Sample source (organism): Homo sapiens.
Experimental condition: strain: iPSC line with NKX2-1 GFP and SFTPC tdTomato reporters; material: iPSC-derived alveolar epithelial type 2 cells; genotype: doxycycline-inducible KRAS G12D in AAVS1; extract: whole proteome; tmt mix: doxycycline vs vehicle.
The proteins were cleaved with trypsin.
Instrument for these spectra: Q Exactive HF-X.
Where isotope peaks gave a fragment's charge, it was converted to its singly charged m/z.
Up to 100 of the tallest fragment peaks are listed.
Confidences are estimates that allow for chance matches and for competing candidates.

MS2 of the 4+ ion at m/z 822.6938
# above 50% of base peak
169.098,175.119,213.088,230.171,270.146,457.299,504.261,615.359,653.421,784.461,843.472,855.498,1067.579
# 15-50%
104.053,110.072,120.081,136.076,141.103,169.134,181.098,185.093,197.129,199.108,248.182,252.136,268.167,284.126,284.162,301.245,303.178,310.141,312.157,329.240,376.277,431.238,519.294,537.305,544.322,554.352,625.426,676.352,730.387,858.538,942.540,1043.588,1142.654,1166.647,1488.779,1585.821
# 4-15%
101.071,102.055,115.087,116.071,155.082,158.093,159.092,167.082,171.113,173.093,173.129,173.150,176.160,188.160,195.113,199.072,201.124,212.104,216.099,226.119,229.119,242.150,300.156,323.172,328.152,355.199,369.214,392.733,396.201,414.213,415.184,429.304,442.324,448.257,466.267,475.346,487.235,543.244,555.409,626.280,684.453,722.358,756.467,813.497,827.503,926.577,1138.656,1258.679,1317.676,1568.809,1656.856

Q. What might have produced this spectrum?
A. (tmt)-VQPVMAPDVPATPVAPTESQTVLDALQQR (prob. 99%)

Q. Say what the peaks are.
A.
230.171 → whole tag
457.299 → b2
213.088 → internal PD
855.498 → b6
653.421 → b4
615.359 → y5
784.461 → b5
1067.579 → b8
169.098 → internal AP
270.146 → internal PAT
843.472 → y7
175.119 → y1
329.240 → b1
730.387 → y6
625.426 → a4
169.134 → internal PV-CO
197.129 → internal PV
268.167 → internal VPA
1166.647 → b9
1043.588 → y9
1585.821 → y14
141.103 → internal AP-CO
312.157 → internal PDV
942.540 → y8
252.136 → internal PAT-H2O
431.238 → y3
301.245 → a1
284.126 → internal APD
310.141 → internal PTE-H2O
554.352 → b3
199.108 → internal TP
303.178 → y2
537.305 → internal PATPVA
1488.779 → y13
181.098 → internal TP-H2O
104.053 → imm(M)
544.322 → y4
185.093 → internal PD-CO
101.071 → imm(Q)
328.152 → internal PTE
171.113 → internal VA
226.119 → internal QP
466.267 → internal PATPV
300.156 → internal LDA
1258.679 → y11
102.055 → imm(E)
242.150 → internal LQ
201.124 → internal TV
173.129 → internal TV-CO
158.093 → y1-NH3
216.099 → internal SQ
756.467 → a5
369.214 → internal VPAT
827.503 → a6
543.244 → internal PTESQ
173.093 → internal AT
429.304 → a2
415.184 → internal PTES
229.119 → internal LD
414.213 → y3-NH3
1656.856 → y15
1568.809 → y14-NH3
1138.656 → a9
155.082 → internal AT-H2O

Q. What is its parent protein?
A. Coiled-coil and C2 domain-containing protein 1B (CC2D1B, Q5T0F9), residues 363 to 391.

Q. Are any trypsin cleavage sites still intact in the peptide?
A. Count: 0.

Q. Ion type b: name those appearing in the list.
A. b1, b2, b3, b4, b5, b6, b8 and b9.